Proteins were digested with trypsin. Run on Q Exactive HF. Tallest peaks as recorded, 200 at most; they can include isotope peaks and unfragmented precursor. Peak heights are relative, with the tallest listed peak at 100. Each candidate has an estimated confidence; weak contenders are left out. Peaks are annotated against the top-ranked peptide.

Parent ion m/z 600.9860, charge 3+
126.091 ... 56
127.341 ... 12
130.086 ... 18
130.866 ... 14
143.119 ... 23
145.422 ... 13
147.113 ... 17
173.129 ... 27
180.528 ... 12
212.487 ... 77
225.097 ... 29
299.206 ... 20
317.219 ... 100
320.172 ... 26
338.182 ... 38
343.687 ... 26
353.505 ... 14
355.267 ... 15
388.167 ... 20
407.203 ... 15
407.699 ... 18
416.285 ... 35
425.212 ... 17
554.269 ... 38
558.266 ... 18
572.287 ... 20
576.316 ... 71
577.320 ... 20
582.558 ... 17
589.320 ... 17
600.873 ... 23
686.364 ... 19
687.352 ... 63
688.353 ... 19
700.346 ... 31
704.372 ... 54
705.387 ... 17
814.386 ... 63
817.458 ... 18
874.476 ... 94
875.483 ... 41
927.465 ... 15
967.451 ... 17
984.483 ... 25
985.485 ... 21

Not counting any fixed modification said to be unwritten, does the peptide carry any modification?
Yes. Modification entry: carbamidomethylation on C12 and acetylation on K14.

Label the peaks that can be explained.
147.11 (y1) | 317.22 (y2) | 416.29 (y3) | 576.32 (y4) | 704.37 (y5) | 817.46 (y6) | 874.48 (y7) | 338.18 (b3) | 425.21 (b4) | 572.29 (b5) | 700.35 (b6) | 814.39 (b7) | 407.70 (b7++) | 927.47 (b8) | 984.48 (b9) | 130.09 (y1-NH3) | 299.21 (y2-H2O) | 687.35 (y5-NH3) | 320.17 (b3-H2O) | 407.20 (b4-H2O) | 554.27 (b5-H2O) | 967.45 (b9-NH3) | 173.13 (a2) | 225.10 (internal-HS) | 388.17 (internal-QC(+57.02)V) | 558.27 (internal-QC(+57.02)VK(+42.01)) | 126.09 (imm. K(ac)-NH3) | 143.12 (imm. K(ac)) | 577.32 (y4 isotope) | 688.35 (y5-NH3 isotope) | 875.48 (y7 isotope) | 985.49 (b9 isotope)

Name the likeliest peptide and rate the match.
SIHSFQNLGIQC(+57.02)VK(+42.01)K, very high